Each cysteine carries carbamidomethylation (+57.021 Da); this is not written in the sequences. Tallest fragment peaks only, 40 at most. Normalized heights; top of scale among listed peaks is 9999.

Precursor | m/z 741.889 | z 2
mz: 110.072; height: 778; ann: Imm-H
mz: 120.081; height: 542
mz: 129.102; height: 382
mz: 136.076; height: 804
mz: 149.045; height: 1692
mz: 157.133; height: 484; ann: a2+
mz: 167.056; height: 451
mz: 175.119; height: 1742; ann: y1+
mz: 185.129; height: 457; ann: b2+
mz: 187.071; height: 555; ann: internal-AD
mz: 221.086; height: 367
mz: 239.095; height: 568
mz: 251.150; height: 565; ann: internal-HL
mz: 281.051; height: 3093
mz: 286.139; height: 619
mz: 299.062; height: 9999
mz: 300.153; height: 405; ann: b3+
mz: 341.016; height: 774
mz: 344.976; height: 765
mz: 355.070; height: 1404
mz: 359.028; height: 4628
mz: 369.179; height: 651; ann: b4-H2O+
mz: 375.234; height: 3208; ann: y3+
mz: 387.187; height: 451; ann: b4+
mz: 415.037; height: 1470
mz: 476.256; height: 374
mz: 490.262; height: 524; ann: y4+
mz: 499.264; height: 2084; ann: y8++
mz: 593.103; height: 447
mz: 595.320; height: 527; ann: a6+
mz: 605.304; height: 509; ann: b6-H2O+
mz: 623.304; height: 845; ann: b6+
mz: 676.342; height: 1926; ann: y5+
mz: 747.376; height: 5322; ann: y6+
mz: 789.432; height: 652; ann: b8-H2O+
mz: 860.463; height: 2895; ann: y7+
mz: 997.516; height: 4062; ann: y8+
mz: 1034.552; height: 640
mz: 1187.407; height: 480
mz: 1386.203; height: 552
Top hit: LADSVHLAWDLSR (prob. 0.99)
Modifications: none
Calculated monoisotopic mass: 1481.7627 Da
Intensity explained: 49%
Bond coverage: 10 of 12
From protein: Protein Mis18-beta (OIP5, O43482)
Protein positions: 87-99
Taxon: Homo sapiens
Precursor neutral mass: 1481.763 Da
Residues the ladder does not order: L1-A2, L11-S12

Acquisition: The sample originates from Homo sapiens. The data were collected using HCD fragmentation.